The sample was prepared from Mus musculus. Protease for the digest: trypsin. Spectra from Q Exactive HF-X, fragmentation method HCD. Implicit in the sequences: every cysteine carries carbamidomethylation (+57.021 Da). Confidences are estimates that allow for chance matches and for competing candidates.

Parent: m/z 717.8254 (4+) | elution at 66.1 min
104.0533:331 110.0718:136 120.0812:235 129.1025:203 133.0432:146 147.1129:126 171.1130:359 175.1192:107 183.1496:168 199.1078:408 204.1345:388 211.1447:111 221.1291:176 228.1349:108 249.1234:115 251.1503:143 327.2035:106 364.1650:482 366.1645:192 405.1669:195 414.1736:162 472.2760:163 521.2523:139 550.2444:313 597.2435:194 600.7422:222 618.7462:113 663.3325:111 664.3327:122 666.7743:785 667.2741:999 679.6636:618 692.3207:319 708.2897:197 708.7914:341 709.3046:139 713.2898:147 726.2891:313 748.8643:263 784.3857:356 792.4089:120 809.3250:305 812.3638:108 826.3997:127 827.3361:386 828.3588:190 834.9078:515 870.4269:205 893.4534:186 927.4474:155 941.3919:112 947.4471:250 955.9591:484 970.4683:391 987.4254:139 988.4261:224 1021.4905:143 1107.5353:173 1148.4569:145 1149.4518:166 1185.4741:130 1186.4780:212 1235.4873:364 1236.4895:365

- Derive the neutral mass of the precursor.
  (m/z − 1.00728) × 4 = 2867.272 Da.

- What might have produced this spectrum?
  1. HLDACETMGNATAICSDKTGTLTMNR, 99%

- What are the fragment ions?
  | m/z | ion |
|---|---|
| 104.0533 | immonium M |
| 110.0718 | immonium H |
| 133.0432 | immonium C(cam) |
| 175.1192 | y1 |
| 251.1503 | b2 |
| 405.1669 | b7-H2O²⁺ |
| 414.1736 | b7²⁺ |
| 521.2523 | y4 |
| 597.2435 | b5 |
| 600.7422 | b11²⁺ |
| 692.3207 | y12²⁺ |
| 726.2891 | b6 |
| 748.8643 | y13²⁺ |
| 784.3857 | y14²⁺ |
| 792.4089 | y7 |
| 809.3250 | b7-H2O |
| 826.3997 | y15-NH3²⁺ |
| 827.3361 | b7 |
| 834.9078 | y15²⁺ |
| 870.4269 | y16²⁺ |
| 893.4534 | y8 |
| 927.4474 | y17²⁺ |
| 947.4471 | y18-NH3²⁺ |
| 955.9591 | y18²⁺ |
| 988.4261 | b18²⁺ |
| 1021.4905 | y19²⁺ |

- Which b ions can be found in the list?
  b2, b5, b6, b7, b11 and b18.

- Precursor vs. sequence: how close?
  +1.9 ppm, based on a calculated m/z of 717.8240.